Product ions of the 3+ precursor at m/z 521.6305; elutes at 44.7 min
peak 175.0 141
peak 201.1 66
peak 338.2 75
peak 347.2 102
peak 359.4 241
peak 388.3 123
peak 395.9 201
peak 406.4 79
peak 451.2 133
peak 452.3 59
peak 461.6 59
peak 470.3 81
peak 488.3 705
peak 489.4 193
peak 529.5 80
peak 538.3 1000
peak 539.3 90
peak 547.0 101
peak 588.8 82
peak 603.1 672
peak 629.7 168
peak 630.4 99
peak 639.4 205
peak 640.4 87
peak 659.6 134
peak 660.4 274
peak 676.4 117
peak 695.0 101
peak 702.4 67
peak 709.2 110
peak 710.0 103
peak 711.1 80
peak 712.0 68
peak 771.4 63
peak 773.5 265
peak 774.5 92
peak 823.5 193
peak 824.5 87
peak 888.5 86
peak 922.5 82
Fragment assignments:
175.0 → y1
338.2 → b3++
359.4 → y3
395.9 → b4++
406.4 → b1
470.3 → y4-H2O
488.3 → y4
489.4 → y4 13C
529.5 → b7-H2O++
538.3 → b7++
603.1 → b8++
659.6 → b9++
660.4 → y6
695.0 → b10++
773.5 → y7
774.5 → y7 13C
888.5 → y8
Suggested sequence: (itraq8)-TLRDLGDELAR
Conf.: near certain
PTMs: an iTRAQ 8-plex tag on the N-terminus; Error: -2.2 ppm; Matched intensity: 65%; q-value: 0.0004; Protein match: Misato mitochondrial distribution and morphology regulator 1 (Msto1, A0A8I6AIT8); Measured neutral mass: 1561.870 Da; Order not shown by the fragments: L2-R3, G6-D7

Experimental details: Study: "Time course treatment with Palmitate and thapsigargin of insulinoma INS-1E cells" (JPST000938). Taxonomy: Rattus rattus. Sample details: material: INS-1E insulinoma cells; strain: INS-1E. Protein digestion was performed with trypsin. Fragmentation: CID; instrument: LTQ Orbitrap Velos. Fragment tolerance: 0.5 m/z.